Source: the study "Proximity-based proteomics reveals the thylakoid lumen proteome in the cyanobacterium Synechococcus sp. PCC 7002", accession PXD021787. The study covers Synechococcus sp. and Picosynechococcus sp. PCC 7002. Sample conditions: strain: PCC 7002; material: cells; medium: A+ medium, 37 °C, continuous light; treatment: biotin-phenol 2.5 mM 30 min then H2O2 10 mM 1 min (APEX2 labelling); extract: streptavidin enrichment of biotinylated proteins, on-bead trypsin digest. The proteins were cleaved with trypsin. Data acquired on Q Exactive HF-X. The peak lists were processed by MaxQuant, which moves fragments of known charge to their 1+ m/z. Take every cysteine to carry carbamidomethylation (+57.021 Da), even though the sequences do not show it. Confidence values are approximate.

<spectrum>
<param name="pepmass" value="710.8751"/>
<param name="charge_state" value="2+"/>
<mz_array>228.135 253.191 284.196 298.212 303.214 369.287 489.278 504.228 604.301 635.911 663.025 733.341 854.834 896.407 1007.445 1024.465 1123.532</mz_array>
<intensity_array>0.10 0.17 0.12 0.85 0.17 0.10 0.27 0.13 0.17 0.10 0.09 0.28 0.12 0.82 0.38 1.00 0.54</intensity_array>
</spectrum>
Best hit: IALVQYEDGEKR, firm, 99%
Modified residues: none
Calculated monoisotopic mass: 1419.7358 Da
Precursor mass error: -0.1 ppm
Matched intensity: 89%
Bonds covered: 7 of 11
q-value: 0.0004
Residues the ladder does not order: I1-L3, G9-E10, K11-R12
Annotation: 303.214 -> y2+; 489.278 -> y4+; 604.301 -> y5+; 733.341 -> y6+; 896.407 -> y7+; 1024.465 -> y8+; 1123.532 -> y9+; 298.212 -> b3+; 1007.445 -> y8-NH3+; 504.228 -> y8-NH3++; 228.135 -> internal VQ; 284.196 -> internal ALV